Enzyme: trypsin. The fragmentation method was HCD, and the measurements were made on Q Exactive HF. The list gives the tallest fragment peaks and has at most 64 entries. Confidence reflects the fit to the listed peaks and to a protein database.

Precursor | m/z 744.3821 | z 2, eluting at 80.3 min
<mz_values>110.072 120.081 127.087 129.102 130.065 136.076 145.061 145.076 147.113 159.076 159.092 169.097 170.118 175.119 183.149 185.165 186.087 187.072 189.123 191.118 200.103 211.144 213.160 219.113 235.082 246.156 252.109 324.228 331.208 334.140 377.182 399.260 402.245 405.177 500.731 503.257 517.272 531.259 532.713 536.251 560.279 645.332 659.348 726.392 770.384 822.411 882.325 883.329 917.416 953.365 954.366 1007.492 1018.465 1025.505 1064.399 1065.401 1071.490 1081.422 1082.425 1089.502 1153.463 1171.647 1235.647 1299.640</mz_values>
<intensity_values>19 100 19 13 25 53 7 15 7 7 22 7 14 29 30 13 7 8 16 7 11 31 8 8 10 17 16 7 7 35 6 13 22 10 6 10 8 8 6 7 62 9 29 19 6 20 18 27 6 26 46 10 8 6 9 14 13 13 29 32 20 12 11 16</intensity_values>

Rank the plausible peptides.
LVEYHQM[Oxidation]TAPLIG (0.99)

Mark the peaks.
110.072 (Imm-H); 136.076 (Imm-Y); 185.165 (a2); 189.123 (y2); 213.160 (b2); 377.182 (b6-NH3(2+)); 399.260 (y4); 500.731 (b8-H2O(2+)); 536.251 (b9-H2O(2+)); 770.384 (b6); 917.416 (b7); 1018.465 (b8); 1025.505 (b9-CH4SO); 1071.490 (b9-H2O); 1089.502 (b9); 1235.647 (b11-CH4SO); 1299.640 (b11)